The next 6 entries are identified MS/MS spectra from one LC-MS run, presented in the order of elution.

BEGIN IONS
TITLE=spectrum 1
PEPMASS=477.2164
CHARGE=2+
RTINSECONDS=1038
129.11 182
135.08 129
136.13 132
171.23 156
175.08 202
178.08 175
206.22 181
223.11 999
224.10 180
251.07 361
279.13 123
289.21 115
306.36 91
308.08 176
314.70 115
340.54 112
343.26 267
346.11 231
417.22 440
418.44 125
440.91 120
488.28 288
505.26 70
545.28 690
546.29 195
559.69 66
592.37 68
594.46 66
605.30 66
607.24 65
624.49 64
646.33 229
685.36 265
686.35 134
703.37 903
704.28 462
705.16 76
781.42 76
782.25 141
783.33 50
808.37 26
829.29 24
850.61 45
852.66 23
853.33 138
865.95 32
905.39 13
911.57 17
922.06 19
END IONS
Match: CFGTGAAGNR
How sure: strong
Peak annotations: 175.08 (y_1) | 223.11 (a_2) | 251.07 (b_2) | 289.21 (y_2) | 308.08 (b_3) | 314.70 (y_7-H2O^2) | 343.26 (y_8-H2O^2) | 346.11 (y_3) | 417.22 (y_4) | 488.28 (y_5) | 545.28 (y_6) | 546.29 (y_6+i) | 646.33 (y_7) | 685.36 (y_8-H2O) | 703.37 (y_8) | 704.28 (y_8+i)

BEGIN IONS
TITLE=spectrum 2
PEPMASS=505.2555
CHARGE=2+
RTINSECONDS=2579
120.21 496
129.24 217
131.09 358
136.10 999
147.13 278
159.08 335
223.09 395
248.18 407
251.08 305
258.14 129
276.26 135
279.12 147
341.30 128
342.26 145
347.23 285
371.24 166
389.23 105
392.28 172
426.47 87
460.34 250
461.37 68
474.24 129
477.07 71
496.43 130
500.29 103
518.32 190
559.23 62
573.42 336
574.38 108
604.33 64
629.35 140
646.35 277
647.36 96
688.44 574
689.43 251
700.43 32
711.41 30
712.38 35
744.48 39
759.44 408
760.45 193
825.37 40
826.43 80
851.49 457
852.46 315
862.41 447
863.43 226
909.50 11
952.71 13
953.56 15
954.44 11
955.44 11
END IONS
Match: FCIQEIEK
How sure: strong
Peak annotations: 147.13 (y_1) | 223.09 (a_2) | 251.08 (b_2) | 258.14 (y_2-H2O) | 276.26 (y_2) | 371.24 (y_3-H2O or y_6-H2O^2) | 389.23 (y_3) | 474.24 (b_4-H2O) | 496.43 (precursor-H2O^2) | 500.29 (y_4-H2O) | 518.32 (y_4) | 604.33 (b_5-NH3) | 629.35 (y_5-NH3) | 646.35 (y_5) | 647.36 (y_5+i) | 759.44 (y_6) | 760.45 (y_6+i) | 862.41 (y_7) | 863.43 (b_7)

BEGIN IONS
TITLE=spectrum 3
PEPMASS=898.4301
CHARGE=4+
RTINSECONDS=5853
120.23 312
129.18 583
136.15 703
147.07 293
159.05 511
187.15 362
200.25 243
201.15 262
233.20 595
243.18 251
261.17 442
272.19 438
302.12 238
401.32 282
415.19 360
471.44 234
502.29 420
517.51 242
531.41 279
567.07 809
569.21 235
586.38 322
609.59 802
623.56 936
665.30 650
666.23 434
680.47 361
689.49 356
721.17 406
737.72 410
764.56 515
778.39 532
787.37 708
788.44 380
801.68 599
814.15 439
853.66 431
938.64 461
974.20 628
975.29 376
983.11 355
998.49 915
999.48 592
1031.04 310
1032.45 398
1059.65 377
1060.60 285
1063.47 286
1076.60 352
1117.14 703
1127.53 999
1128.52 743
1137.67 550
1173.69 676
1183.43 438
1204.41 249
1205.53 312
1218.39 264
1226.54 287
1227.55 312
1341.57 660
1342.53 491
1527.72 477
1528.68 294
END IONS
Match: LFYHKPQFAILDECTSAVSVDVEGYIYSHCR
How sure: strong
Peak annotations: 120.23 (F immonium) | 136.15 (Y immonium) | 233.20 (a_2) | 243.18 (b_2-H2O) | 261.17 (b_2) | 415.19 (y_3) | 471.44 (y_7^2) | 502.29 (y_4) | 531.41 (b_8^2) | 567.07 (b_9^2 or y_15^3) | 623.56 (b_10^2) | 665.30 (y_5) | 689.49 (b_5) | 737.72 (b_12^2) | 764.56 (y_13^2) | 778.39 (y_6) | 814.15 (y_14^2) | 853.66 (b_14^2) | 938.64 (b_25^3 or b_16-H2O^2) | 983.11 (b_17^2) | 998.49 (y_8) | 999.48 (y_8+i) | 1032.45 (b_18^2) | 1059.65 (y_19^2) | 1117.14 (y_20^2) | 1127.53 (y_9) | 1128.52 (y_9+i) | 1173.69 (y_21^2) | 1183.43 (b_21^2) | 1226.54 (y_10) | 1341.57 (y_11) | 1342.53 (y_11+i) | 1527.72 (y_13) | 1528.68 (y_13+i)

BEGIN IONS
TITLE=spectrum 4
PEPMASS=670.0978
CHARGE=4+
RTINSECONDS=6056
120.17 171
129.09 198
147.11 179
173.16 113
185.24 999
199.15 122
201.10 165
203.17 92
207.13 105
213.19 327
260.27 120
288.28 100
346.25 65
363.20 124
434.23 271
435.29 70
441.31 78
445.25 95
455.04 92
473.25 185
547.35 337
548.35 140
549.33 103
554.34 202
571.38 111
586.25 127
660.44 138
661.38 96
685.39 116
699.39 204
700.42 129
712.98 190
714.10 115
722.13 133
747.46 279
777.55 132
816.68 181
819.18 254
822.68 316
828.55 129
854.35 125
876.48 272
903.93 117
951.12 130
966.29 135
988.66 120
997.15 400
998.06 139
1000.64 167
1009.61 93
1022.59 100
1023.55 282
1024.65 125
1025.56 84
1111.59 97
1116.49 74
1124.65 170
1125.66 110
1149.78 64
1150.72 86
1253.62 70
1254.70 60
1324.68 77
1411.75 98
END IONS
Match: VLSFTHPISFHSAETFESLLACLK
How sure: strong
Peak annotations: 120.17 (F immonium) | 129.09 (y_1-H2O) | 147.11 (y_1) | 185.24 (a_2) | 213.19 (b_2) | 260.27 (y_2) | 346.25 (y_3-NH3) | 363.20 (y_3) | 434.23 (y_4) | 435.29 (y_4+i) | 547.35 (y_5) | 660.44 (y_6) | 685.39 (b_6) | 712.98 (b_13^2) | 747.46 (y_7) | 777.55 (b_14^2) | 822.68 (y_22^3) | 876.48 (y_8) | 966.29 (b_17^2) | 997.15 (y_18^2) | 1000.64 (b_18-H2O^2) | 1009.61 (b_18^2) | 1023.55 (y_9) | 1024.65 (y_9+i) | 1111.59 (b_10-H2O) | 1116.49 (y_20^2) | 1124.65 (y_10) | 1125.66 (y_10+i) | 1253.62 (y_11) | 1254.70 (y_11+i) | 1324.68 (y_12) | 1411.75 (y_13)

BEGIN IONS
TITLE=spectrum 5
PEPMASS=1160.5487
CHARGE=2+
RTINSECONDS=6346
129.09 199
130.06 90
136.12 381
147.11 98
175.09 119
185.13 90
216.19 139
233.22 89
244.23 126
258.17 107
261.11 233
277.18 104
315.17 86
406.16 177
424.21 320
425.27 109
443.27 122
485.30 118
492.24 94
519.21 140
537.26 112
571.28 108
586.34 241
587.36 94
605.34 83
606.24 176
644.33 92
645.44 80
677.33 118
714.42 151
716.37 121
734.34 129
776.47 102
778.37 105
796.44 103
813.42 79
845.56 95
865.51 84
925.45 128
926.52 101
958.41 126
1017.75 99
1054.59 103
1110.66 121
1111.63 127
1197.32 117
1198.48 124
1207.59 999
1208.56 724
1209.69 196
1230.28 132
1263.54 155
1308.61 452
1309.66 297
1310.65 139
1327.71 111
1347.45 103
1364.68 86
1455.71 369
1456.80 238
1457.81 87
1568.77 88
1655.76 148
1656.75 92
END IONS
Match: EMYLQSLFTPGQFTNEALCK
How sure: strong
Peak annotations: 129.09 (y_1-H2O) | 136.12 (Y immonium) | 147.11 (y_1) | 233.22 (a_2 or y_2-NH3) | 261.11 (b_2) | 406.16 (b_3-H2O) | 424.21 (b_3) | 425.27 (b_3+i) | 519.21 (b_4-H2O) | 537.26 (b_4) | 677.33 (y_6) | 734.34 (b_6-H2O) | 778.37 (y_7) | 813.42 (b_14-H2O^2) | 865.51 (b_7) | 925.45 (y_8) | 1110.66 (y_10) | 1207.59 (y_11) | 1208.56 (y_11+i) | 1308.61 (y_12) | 1309.66 (y_12+i) | 1455.71 (y_13) | 1456.80 (y_13+i) | 1568.77 (y_14) | 1655.76 (y_15) | 1656.75 (y_15+i)

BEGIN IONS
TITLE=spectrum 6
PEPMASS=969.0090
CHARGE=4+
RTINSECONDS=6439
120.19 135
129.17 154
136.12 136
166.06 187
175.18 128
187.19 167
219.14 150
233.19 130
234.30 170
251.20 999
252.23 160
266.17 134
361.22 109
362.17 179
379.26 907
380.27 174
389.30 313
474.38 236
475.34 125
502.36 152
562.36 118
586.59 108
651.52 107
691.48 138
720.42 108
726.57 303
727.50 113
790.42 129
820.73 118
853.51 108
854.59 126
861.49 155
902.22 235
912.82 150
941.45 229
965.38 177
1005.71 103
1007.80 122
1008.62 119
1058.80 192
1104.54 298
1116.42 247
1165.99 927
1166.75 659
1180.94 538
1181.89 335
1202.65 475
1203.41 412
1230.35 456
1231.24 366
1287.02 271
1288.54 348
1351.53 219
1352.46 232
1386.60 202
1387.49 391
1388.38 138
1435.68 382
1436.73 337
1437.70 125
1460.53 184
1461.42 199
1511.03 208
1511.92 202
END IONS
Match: IHQPYTLTFAELVEDYEHYIKEGLEKPVEIIR
How sure: strong
Peak annotations: 120.19 (F immonium) | 136.12 (Y immonium) | 175.18 (y_1) | 233.19 (b_2-H2O) | 251.20 (b_2) | 361.22 (b_3-H2O) | 379.26 (b_3) | 380.27 (b_3+i) | 651.52 (b_11^2) | 726.57 (y_6) | 727.50 (y_6+i) | 820.73 (y_20^3) | 853.51 (b_7) | 854.59 (y_7) | 912.82 (y_15^2) | 1007.80 (y_25^3) | 1058.80 (y_17^2) | 1116.42 (y_18^2) | 1165.99 (y_29^3) | 1180.94 (y_19^2) | 1230.35 (y_20^2) | 1287.02 (y_21^2) | 1351.53 (y_22^2) | 1460.53 (y_24^2) | 1511.03 (y_25^2)

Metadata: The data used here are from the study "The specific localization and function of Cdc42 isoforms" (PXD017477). Taxon: Homo sapiens. The study asks whether the two splice isoforms of CDC42, the ubiquitous (CDC42u) and the brain isoform (CDC42b), bind different partners. GFP-tagged constitutively active forms of each isoform, and a GFP-only control, were expressed in HEK cells and pulled down with GFP-Trap beads. Co-precipitated proteins were identified by LC-MS/MS with 4 replicates per condition. Proteins were cut into peptides with trypsin. Fragmentation: HCD; instrument: Orbitrap Fusion. The fragment scans are low resolution (about ±0.5 m/z).